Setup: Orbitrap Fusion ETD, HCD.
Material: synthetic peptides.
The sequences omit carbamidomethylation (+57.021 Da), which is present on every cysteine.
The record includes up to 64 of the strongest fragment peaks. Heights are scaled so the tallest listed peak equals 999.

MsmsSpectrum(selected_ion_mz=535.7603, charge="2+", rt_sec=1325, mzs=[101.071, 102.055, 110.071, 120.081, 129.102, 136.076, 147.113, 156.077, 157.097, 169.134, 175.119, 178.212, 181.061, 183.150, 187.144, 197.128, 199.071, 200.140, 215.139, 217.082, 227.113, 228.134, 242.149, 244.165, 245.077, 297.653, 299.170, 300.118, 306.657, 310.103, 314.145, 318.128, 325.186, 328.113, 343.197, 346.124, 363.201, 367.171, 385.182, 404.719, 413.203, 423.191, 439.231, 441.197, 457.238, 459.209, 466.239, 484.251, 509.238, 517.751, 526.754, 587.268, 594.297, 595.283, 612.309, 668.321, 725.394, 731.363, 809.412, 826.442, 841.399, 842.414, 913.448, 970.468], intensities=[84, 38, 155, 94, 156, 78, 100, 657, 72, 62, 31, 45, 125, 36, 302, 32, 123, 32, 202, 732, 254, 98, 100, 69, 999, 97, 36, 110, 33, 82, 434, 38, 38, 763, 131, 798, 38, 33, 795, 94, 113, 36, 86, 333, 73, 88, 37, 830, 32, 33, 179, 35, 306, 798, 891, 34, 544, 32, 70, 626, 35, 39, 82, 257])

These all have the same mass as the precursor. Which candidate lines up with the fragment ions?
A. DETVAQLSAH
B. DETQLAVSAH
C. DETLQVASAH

(C)
The matched b and y ions number 8 for A, 12 for B and 14 for C.

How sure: 99%
Matched peaks:
| m/z | ion |
|---|---|
| 101.07 | imm Q |
| 102.06 | imm E |
| 110.07 | imm H |
| 156.08 | y1 |
| 187.14 | internal TL-28 |
| 197.13 | internal TL-18 |
| 200.14 | internal QV-28 |
| 215.14 | internal TL |
| 217.08 | a2 |
| 227.11 | y2 |
| 228.13 | internal QV |
| 242.15 | internal LQ |
| 245.08 | b2 |
| 297.65 | y6-18^2 |
| 299.17 | internal QVA |
| 306.66 | y6^2 |
| 314.15 | y3 |
| 318.13 | a3 |
| 325.19 | internal TLQ-18 |
| 328.11 | b3-18 |
| 343.20 | internal TLQ |
| 346.12 | b3 |
| 363.20 | y7^2 |
| 367.17 | y4-18 |
| 385.18 | y4 |
| 404.72 | y8-18^2 |
| 441.20 | b4-18 |
| 459.21 | b4 |
| 466.24 | y5-18 |
| 484.25 | y5 |
| 526.75 | parent-18^2 |
| 587.27 | b5 |
| 594.30 | y6-18 |
| 595.28 | y6-17 |
| 612.31 | y6 |
| 668.32 | b6-18 |
| 725.39 | y7 |
| 809.41 | y8-17 |
| 826.44 | y8 |